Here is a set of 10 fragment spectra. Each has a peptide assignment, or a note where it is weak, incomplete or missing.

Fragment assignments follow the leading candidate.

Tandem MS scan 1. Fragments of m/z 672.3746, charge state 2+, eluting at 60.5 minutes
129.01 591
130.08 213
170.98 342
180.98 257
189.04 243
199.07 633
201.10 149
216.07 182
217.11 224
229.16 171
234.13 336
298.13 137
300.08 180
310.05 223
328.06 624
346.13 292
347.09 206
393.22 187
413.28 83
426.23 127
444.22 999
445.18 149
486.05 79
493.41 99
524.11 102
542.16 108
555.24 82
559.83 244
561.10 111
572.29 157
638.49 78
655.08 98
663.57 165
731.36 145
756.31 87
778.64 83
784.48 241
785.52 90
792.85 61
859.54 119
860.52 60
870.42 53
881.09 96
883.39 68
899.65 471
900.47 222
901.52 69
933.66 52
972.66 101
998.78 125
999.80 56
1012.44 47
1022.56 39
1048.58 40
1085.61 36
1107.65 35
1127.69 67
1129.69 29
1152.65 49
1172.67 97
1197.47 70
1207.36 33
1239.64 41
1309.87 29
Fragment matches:
y2 +SK 234.13
y4 +PL 444.22
y5 +K 572.29
y7 +LV 784.48
y7++ 393.22
y8 +D 899.65
y10 +EV 1127.69
b2 +[Acetyl]-SS 217.11
b3 +E 346.13
b4 +V 445.18
b8 900.47
y1-H2O 129.01
y2-H2O 216.07
y4-H2O 426.23
b2-H2O 199.07
b3-H2O 328.06
b5-H2O 542.16
b8-NH3 883.39
a2 189.04
precursor-H2O++ 663.57
y7 isotope 785.52
b8 isotope 901.52
Hits:
1. [Acetyl]-SSEVDLVKPLSK, moderate, 80%

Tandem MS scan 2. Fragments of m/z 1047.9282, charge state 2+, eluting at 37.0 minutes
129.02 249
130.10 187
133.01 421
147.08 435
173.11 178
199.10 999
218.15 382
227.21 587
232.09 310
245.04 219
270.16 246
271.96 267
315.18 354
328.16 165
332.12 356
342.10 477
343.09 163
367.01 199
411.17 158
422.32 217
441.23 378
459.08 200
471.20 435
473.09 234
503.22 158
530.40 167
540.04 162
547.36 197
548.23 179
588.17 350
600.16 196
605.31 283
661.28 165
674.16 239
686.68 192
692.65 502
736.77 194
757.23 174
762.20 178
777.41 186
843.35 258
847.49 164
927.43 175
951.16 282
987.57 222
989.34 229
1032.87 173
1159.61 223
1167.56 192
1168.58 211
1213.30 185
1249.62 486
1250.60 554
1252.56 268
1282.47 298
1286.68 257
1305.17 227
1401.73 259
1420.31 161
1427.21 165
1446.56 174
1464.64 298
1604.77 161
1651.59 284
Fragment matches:
y1 +K 147.08
y2 +A 218.15
y3 +N 332.12
y5 +C[Carbamidomethyl]L 605.31
y7 +TA 777.41
y11 1167.56
y13 +C[Carbamidomethyl]H 1464.64
b2 +[Delta:H(2)C(2)]-SL 227.21
b3 +D 342.10
b4 +E 471.20
y1-H2O 129.02
y3-NH3 315.18
y8-NH3 847.49
y13-H2O 1446.56
a2 199.10
Hits:
1. [Delta:H(2)C(2)]-SLDEC[Carbamidomethyl]C[Carbamidomethyl]HSESSTAC[Carbamidomethyl]LNAK, strong, 90%
Precursor mass error: -1.6 ppm | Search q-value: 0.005 | Order not shown by the fragments: S1-L2, C6-H7, S8-S11, T12-A13, C14-L15

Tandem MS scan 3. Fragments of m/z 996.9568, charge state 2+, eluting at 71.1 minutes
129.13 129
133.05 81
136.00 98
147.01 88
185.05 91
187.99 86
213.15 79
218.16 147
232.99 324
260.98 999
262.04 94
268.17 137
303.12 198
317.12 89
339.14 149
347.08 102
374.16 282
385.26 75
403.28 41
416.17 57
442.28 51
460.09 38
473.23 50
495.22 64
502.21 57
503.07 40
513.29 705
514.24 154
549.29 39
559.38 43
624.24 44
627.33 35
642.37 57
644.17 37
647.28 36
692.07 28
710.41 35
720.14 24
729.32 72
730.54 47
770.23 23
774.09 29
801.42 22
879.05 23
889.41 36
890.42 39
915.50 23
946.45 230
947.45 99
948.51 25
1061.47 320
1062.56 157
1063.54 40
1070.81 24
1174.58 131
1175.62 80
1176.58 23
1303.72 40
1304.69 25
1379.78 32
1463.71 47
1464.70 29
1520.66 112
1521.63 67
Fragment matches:
y1 +K 147.01
y3 +GV 303.12
y4 +L 416.17
y5 +P 513.29
y6 +E 642.37
y7 +S 729.32
y8 +C[Carbamidomethyl] 889.41
y9 +G 946.45
y10 +N[Deamidated] 1061.47
y11 +L 1174.58
y12 +E 1303.72
y13 +C[Carbamidomethyl] 1463.71
y14 +G 1520.66
b2 +ME 260.98
b3 +L 374.16
b4 +V 473.23
y1-H2O 129.13
y5-H2O 495.22
a2 232.99
a5 502.21
y5 isotope 514.24
y9 isotope 947.45
y10 isotope 1062.56
y11 isotope 1175.62
y12 isotope 1304.69
y13 isotope 1464.70
y14 isotope 1521.63
Hits:
1. MELVGC[Carbamidomethyl]ELN[Deamidated]GC[Carbamidomethyl]SEPLGVK, very strong, 98%
Precursor mass error: -0.6 ppm | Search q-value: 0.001 | Order not shown by the fragments: M1-E2, G16-V17

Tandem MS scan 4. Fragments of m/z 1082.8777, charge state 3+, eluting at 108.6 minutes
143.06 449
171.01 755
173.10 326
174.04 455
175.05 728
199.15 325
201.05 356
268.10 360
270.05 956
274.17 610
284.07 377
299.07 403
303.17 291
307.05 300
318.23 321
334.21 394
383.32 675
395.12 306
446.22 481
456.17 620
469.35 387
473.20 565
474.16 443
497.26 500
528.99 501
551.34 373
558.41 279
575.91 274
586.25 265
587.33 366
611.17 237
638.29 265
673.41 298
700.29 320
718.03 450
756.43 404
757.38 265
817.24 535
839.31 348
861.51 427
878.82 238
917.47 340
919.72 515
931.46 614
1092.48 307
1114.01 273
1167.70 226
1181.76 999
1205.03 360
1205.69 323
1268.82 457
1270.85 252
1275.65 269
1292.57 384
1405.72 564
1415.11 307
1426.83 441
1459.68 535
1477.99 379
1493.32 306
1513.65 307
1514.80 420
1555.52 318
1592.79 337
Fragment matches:
y1 +R 175.05
y2 +Q 303.17
y4 +GL 473.20
y5 +L 586.25
y7 +GI 756.43
y8 +Y 919.72
y10 +VY 1181.76
y11 +S 1268.82
y13 +AS 1426.83
y14 +S 1513.65
b2 +C[Carbamidomethyl]I 274.17
b5 +SLL 587.33
b13 1275.65
b13++ 638.29
Hits:
1. C[Carbamidomethyl]ISLLGM[Oxidation]EGGGIAESQISASSVYYGILGLQR isolated at M+1, very strong, 98%
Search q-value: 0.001 | Order not shown by the fragments: C1-I2, S3-L5, G6-A13, E14-I17, A19-S20, V22-Y23, G25-I26, G28-L29

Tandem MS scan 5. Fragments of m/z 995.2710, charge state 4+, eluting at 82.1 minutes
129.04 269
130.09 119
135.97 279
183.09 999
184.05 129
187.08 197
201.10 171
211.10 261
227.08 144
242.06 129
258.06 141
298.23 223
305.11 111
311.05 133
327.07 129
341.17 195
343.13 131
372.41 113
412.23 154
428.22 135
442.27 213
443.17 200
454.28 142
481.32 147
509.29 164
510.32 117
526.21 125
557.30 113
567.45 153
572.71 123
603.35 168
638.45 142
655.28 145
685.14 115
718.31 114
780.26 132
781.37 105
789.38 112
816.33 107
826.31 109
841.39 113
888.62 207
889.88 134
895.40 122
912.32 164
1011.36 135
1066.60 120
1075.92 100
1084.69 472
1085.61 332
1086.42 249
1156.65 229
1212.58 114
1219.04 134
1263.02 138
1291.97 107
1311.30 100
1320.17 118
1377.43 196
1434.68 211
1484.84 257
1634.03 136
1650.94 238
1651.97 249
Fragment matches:
y3 +GTK 305.11
y4 +H 442.27
y6 +EF 718.31
y7 +A 789.38
y8 +V 888.62
y10 +PV 1084.69
y11 +K 1212.58
y15 1650.94
y21++ 1156.65
y23++ +LV 1263.02
y25++ +GG 1320.17
y26++ +D 1377.43
b2 +[Delta:H(2)C(2)]-AI 211.10
b3 +S 298.23
b4 +N 412.23
b5 +N 526.21
b6 +E 655.28
b8 +AD 841.39
b9 +A 912.32
y1-H2O 129.04
b5-NH3 509.29
b9-NH3 895.40
a2 183.09
imm(Y) 135.97
y10 isotope 1085.61
y15 isotope 1651.97
Hits:
1. [Delta:H(2)C(2)]-AISNNEADAVTLDGGLVYEAGLKPNNLKPVVAEFHGTK, moderate, 80%

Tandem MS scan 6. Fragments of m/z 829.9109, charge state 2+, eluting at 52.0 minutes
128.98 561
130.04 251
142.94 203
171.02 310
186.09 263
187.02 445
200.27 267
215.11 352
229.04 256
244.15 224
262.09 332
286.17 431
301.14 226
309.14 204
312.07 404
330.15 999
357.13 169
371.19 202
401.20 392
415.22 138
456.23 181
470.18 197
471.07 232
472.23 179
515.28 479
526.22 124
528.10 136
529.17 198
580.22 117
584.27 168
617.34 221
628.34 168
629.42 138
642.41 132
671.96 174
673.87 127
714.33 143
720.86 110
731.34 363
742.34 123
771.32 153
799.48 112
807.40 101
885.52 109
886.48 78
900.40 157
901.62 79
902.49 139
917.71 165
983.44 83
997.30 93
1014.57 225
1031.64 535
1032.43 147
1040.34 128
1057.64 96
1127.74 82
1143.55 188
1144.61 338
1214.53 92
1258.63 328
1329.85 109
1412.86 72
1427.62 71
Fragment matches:
y2 +DK 262.09
y5 +NLK 617.34
y6 +N 731.34
y8 +NW 1031.64
y9 +I 1144.61
y10 +N 1258.63
b2 +[Delta:H(2)C(2)]-TS 215.11
b3 +D 330.15
b4 +A 401.20
b5 +N 515.28
b6 +I 628.34
b7 +N 742.34
y2-H2O 244.15
y12-NH3 1427.62
b3-H2O 312.07
a2 187.02
a8 or y7-NH3 900.40
Hits:
1. [Delta:H(2)C(2)]-TSDANINWNNLKDK, strong, 90%
Precursor mass error: +0.8 ppm | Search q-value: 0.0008 | Order not shown by the fragments: T1-S2, N10-K12, D13-K14

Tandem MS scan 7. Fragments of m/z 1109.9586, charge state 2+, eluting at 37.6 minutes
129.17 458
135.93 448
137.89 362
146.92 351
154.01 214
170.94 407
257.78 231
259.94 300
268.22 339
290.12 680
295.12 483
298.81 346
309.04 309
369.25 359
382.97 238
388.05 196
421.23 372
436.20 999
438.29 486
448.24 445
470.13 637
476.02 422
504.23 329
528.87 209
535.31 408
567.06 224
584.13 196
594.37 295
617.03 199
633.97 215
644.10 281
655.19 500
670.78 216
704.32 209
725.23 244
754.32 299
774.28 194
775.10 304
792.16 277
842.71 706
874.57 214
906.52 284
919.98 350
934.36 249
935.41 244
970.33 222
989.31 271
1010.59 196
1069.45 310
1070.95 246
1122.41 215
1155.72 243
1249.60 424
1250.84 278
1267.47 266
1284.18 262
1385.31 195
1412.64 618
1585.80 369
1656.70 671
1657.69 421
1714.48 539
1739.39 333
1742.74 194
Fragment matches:
y1 +K 146.92
y3 +C[Carbamidomethyl]E 436.20
y4 +V 535.31
y10 1122.41
b3 +[Acetyl]-YRN 476.02
b6 +PSN 774.28
b7 +C[Carbamidomethyl] 934.36
b11 1412.64
y1-H2O 129.17
y11-H2O 1267.47
a3 448.24
a7 906.52
a8 1069.45
imm(Y) 135.93
Hits:
1. [Acetyl]-YRNPSNC[Carbamidomethyl]YGEESNAVC[Carbamidomethyl]EK, very weak, 35%

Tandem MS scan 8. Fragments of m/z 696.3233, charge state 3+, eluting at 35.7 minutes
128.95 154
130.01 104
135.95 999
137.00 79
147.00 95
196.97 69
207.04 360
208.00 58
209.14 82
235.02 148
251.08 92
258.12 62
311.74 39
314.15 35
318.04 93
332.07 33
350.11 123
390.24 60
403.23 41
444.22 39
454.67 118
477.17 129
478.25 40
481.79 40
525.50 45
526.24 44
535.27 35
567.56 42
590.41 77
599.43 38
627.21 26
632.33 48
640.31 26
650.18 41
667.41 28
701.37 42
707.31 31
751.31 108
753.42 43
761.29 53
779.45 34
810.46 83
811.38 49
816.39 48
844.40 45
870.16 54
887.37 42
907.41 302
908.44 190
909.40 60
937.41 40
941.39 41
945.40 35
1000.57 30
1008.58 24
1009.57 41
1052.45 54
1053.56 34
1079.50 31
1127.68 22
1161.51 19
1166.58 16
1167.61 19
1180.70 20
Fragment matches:
y1 +K 147.00
y3 +NE 390.24
y4 +S 477.17
y6 +YL 753.42
y7 +G 810.46
y8 +P 907.41
y8++ 454.67
y9 +T 1008.58
b2 +YA 235.02
b3 +D 350.11
b5 +YN 627.21
b8 +KDA 941.39
b12++ 667.41
y1-H2O 128.95
y2-H2O 258.12
b3-H2O 332.07
b10-H2O 1161.51
a2 207.04
imm(Y) 135.95
y4 isotope 478.25
y7 isotope 811.38
y8 isotope 908.44
Hits:
1. YADYNKDAHTPGYLSNEK isolated at M+1, very strong, 99%
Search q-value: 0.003 | Order not shown by the fragments: Y1-A2, Y4-N5, K6-A8, Y13-L14, N16-E17

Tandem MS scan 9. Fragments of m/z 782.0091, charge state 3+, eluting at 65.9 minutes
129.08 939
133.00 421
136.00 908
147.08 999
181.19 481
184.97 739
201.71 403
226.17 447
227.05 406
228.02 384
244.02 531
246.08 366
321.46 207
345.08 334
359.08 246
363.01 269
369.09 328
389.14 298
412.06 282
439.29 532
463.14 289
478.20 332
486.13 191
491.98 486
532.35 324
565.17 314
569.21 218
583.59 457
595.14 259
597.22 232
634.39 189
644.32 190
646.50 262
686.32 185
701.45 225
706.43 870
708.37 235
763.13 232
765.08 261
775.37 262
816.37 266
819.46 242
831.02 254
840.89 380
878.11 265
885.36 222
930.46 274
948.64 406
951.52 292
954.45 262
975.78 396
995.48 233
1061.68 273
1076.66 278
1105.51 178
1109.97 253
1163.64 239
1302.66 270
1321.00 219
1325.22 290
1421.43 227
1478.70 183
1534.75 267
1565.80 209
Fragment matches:
y1 +K 147.08
y2 +V 246.08
y6 706.43
y7 +L 819.46
y8 +E 948.64
y9 +K 1076.66
y13+++ 532.35
y14++ +S 840.89
b2 +[Acetyl]-C[Carbamidomethyl]C[Carbamidomethyl] 363.01
b3 +D 478.20
b4 +S 565.17
b8 995.48
b12++ 763.13
y1-H2O 129.08
y8-H2O 930.46
b2-H2O 345.08
b9-H2O++ 569.21
imm(Y) 136.00
Hits:
1. [Acetyl]-C[Carbamidomethyl]C[Carbamidomethyl]DSVSEDC[Carbamidomethyl]IKELPEYAVK, strong, 90%
Precursor mass error: -0.6 ppm | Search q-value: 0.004 | Order not shown by the fragments: C1-C2, E7-D8, C9-I10, P14-A17

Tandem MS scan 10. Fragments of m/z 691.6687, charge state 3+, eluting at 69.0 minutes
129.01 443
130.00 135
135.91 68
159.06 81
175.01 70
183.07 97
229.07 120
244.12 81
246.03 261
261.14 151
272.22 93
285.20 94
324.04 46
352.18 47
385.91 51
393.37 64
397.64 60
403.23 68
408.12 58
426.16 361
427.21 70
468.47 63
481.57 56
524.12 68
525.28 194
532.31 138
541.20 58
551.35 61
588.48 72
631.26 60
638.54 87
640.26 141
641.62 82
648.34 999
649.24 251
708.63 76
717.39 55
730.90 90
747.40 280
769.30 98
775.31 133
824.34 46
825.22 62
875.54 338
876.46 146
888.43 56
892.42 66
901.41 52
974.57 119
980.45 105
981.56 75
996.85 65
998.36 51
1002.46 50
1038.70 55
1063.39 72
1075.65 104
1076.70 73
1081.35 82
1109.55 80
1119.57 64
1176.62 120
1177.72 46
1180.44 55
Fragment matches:
y1 +R 175.01
y4 +MMN 551.35
y5 +P 648.34
y6 +V 747.40
y7 +K 875.54
y8 +V 974.57
y9 +T 1075.65
y10 +T 1176.62
y12++ +EQ 717.39
y13++ +D 775.31
b3 +[Delta:H(2)C(2)]-DFH 426.16
b4 +V 525.28
b5 +D 640.26
b6 +E 769.30
b8 +QT 998.36
y3-NH3 403.23
y5-NH3 631.26
b3-H2O 408.12
b8-H2O 980.45
a2 261.14
y2-NH3 or b2-NH3 272.22
b3 isotope 427.21
y5 isotope 649.24
y7 isotope 876.46
b8-H2O isotope 981.56
y9 isotope 1076.70
y10 isotope 1177.72
Hits:
1. [Delta:H(2)C(2)]-DFHVDEQTTVKVPMMNR, moderate, 75%

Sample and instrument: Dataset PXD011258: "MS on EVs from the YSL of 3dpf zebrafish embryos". The sample originates from Danio rerio. Digested with trypsin. Peptides were fragmented with HCD and the spectra were recorded on LTQ Orbitrap. Fragment tolerance: 0.5 m/z.